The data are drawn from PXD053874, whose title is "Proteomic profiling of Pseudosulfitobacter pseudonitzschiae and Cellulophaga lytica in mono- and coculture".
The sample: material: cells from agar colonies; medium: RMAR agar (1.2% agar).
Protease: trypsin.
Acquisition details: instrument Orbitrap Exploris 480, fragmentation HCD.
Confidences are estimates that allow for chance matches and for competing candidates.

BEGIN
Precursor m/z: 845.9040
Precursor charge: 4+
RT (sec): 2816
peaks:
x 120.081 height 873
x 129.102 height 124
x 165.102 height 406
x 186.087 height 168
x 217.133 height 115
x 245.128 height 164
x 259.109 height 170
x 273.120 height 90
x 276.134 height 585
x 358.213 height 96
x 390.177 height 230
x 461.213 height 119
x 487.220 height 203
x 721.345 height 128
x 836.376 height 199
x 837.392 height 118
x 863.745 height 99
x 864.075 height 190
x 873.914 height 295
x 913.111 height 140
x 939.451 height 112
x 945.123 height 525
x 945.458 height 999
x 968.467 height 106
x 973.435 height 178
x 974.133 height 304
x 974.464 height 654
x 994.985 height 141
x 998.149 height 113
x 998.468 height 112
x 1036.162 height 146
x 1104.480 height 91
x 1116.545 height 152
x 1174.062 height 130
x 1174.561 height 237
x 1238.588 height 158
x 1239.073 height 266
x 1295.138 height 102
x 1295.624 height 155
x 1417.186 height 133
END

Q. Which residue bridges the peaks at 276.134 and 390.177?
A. A difference of 114.043 is observed; it matches asparagine (N), residue mass 114.043.

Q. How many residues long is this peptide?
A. Its length is 30 residues.

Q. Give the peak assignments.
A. y6 = 721.35, y7 = 836.38, y8 = 973.44, y8(2+) = 487.22, y9 = 1104.48, y15(2+) = 873.91, y17(2+) = 994.99, y20(2+) = 1116.55, y21(2+) = 1174.06, y22(2+) = 1238.59, y23(2+) = 1295.14, y23(3+) = 863.75, y25(2+) = 1417.19, y25(3+) = 945.12, y26(3+) = 974.13, b2 = 276.13, b3 = 390.18, b4 = 461.21, b27(3+) = 998.47, b2-NH3 = 259.11, int. NA = 186.09, int. PF-CO = 217.13, int. PF = 245.13, int. NAS = 273.12, int. PFL = 358.21, imm(F) = 120.08, y23(3+)+i = 864.08, y25(3+)+i = 945.46, y26(3+)+i = 974.46, y21(2+)+i = 1174.56

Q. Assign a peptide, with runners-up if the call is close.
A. {"FQNASPFLEDGSVNKPLFGDLMHDMMAVNR": "very high"}

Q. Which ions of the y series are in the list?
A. y6, y7, y8, y9, y15, y17, y20, y21, y22, y23, y25 and y26.